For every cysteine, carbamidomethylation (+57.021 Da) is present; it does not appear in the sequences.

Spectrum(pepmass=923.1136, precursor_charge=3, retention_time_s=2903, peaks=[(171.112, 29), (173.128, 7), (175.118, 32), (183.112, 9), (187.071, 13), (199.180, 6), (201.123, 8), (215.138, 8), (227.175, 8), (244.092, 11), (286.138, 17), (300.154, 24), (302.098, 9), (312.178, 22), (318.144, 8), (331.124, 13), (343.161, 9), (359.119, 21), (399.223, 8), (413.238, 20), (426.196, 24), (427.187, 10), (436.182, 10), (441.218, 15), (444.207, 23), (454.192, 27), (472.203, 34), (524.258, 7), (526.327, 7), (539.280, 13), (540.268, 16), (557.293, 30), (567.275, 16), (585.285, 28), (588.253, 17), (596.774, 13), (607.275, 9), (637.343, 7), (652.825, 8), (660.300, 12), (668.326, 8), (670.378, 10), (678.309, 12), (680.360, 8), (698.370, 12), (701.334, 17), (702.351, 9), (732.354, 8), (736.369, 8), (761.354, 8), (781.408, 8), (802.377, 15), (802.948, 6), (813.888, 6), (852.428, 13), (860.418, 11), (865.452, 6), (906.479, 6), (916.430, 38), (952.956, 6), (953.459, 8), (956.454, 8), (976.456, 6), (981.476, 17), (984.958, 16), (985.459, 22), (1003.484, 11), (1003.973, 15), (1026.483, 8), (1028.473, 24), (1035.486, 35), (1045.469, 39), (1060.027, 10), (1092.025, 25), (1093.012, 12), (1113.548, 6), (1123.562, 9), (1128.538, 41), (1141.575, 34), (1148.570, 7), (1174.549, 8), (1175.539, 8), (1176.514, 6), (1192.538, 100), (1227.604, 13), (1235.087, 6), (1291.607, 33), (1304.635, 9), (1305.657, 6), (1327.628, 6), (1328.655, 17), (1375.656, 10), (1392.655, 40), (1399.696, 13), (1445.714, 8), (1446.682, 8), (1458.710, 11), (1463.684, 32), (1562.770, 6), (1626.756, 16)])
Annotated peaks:
  175.118 y1 +R
  312.178 y2 +H
  441.218 y3 +E
  588.253 y4 +M(ox)
  701.334 y5 +L
  802.377 y6 +T
  916.430 y7 +N
  1045.469 y8 +E
  1192.538 y9 +F
  596.774 y9 2+
  1291.607 y10 +V
  1392.655 y11 +T
  1463.684 y12 +A
  732.354 y12 2+
  1626.756 y13 +Y
  813.888 y13 2+
  956.454 y16 2+ +GDL
  984.958 y17 2+ +G
  1035.486 y18 2+ +T
  1092.025 y19 2+ +L
  1148.570 y20 2+ +L
  1327.628 y24 2+
  171.112 b2 +IG
  300.154 b3 +E
  472.203 b5 +GD
  585.285 b6 +L
  698.370 b7 +L
  1028.473 b11
  1141.575 b12 +L
  1304.635 b13 +Y
  1375.656 b14 +A
  524.258 y4-CH4SO
  637.343 y5-CH4SO
  852.428 y7-CH4SO
  981.476 y8-CH4SO
  1128.538 y9-CH4SO
  1227.604 y10-CH4SO
  1328.655 y11-CH4SO
  1399.696 y12-CH4SO
  1446.682 y12-NH3
  952.956 y17-CH4SO 2+
  976.456 y17-NH3 2+
  1003.484 y18-CH4SO 2+
  1026.483 y18-H2O 2+
  1060.027 y19-CH4SO 2+
  454.192 b5-H2O
  567.275 b6-H2O
  680.360 b7-H2O
  781.408 b8-H2O
  1123.562 b12-H2O
  1458.710 b15-H2O
  444.207 a5
  557.293 a6
  670.378 a7
  173.128 int TV-CO
  183.112 int TV-H2O
  187.071 int GE
  199.180 int LL-CO
  201.123 int TV
  215.138 int LT
  227.175 int LL
  244.092 int EN
  286.138 int GDL
  302.098 int EGD
  331.124 int TGGD
  343.161 int GGDL
  359.119 int GEGD
  399.223 int GDLL
  953.459 y17-CH4SO 2+ 13C
  985.459 y17 2+ 13C
Possible identities:
  IGEGDLLTGGDLYATVFENTLM(ox)EHR	99%
Backbone bonds with an ion: 22 of 24; Neutral mass: 2766.319 Da

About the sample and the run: This one is from Nicotiana benthamiana. Sample conditions: material: leaf; treatment: biotin labelling; time: 2 h; extract: streptavidin enrichment of biotinylated proteins. The protein sample was treated with trypsin for digestion. Instrument = Q Exactive; fragmentation = HCD.